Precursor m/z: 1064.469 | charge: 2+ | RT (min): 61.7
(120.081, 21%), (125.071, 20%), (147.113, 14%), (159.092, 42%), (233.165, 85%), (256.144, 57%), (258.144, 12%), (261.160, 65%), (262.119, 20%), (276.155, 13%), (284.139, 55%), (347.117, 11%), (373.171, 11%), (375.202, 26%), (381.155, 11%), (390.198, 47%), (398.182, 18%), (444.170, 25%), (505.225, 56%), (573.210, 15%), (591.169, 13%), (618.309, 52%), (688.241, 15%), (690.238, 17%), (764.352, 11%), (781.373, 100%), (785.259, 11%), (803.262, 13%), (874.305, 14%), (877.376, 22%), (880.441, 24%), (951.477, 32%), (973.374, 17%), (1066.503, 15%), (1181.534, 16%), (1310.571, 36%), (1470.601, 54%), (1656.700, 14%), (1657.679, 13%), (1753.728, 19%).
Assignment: LFNPWC(cam)EDDAVYLDNEK, 0.99
Molecular formula: C95H134N22O32S
Matched intensity: 89%
Protein: Coagulation factor XIII A chain (F13A1, P00488)
Residues: 184-200
Neutral mass: 2126.923 Da
Order not fixed by the main ion series: L1-F2, P4-W5
Identified fragments:
m/z 120.081: imm(F)
m/z 147.113: y(1)
m/z 159.092: imm(W)
m/z 233.165: a(2)
m/z 256.144: internal-PW-CO
m/z 258.144: y(2)-H2O
m/z 261.160: b(2)
m/z 262.119: internal-FN
m/z 276.155: y(2)
m/z 284.139: internal-PW
m/z 347.117: internal-WC(cam)
m/z 373.171: y(3)-NH3
m/z 375.202: b(3)
m/z 390.198: y(3)
m/z 398.182: internal-NPW
m/z 444.170: internal-PWC(cam)
m/z 505.225: y(4)
m/z 573.210: internal-PWC(cam)E
m/z 618.309: y(5)
m/z 688.241: internal-PWC(cam)ED
m/z 764.352: y(6)-NH3
m/z 781.373: y(6)
m/z 803.262: internal-PWC(cam)EDD
m/z 877.376: y(14)^2+
m/z 880.441: y(7)
m/z 951.477: y(8)
m/z 1066.503: y(9)
m/z 1181.534: y(10)
m/z 1310.571: y(11)
m/z 1470.601: y(12)
m/z 1753.728: y(14)

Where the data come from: The sample material stems from Homo sapiens. The sample: clinical group: histologically normal; time: adult; material: monocytes; extract: basic reversed-phase peptide fractionation; method: basic reversed-phase fractionation, LTQ Orbitrap Elite; fraction: 15. Fragmentation: HCD.